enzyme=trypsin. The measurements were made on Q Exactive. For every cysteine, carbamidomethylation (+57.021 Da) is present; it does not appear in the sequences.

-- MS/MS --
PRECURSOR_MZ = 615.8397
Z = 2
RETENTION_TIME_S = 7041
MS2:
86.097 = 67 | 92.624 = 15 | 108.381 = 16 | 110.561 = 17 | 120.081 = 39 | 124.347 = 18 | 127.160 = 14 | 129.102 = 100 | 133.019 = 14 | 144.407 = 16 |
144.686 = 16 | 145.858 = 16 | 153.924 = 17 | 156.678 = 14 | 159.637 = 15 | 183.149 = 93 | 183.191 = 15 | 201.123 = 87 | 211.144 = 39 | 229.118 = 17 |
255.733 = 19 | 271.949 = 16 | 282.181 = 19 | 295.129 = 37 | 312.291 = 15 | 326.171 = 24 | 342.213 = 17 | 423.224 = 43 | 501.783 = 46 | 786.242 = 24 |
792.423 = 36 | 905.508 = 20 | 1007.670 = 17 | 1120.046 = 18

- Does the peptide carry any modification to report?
  None.

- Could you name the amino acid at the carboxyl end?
  Glutamate [E].

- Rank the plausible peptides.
  DLPLAQGIKFE
ID confidence: 99%

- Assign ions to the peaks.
  86.10 = imm(L/I), 120.08 = imm(F), 183.15 = LP-CO internal, 201.12 = a2, 211.14 = LP internal, 229.12 = b2, 282.18 = PLA internal, 295.13 = y2, 326.17 = b3, 423.22 = y3, 501.78 = y9(2+), 792.42 = y7, 905.51 = y8

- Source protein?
  aldehyde dehydrogenase (NAD(+)) (ALDH7A1, A0A671URL5), residues 457 to 467.

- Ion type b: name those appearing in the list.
  b2 and b3.

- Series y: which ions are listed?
  y2, y3, y7, y8 and y9.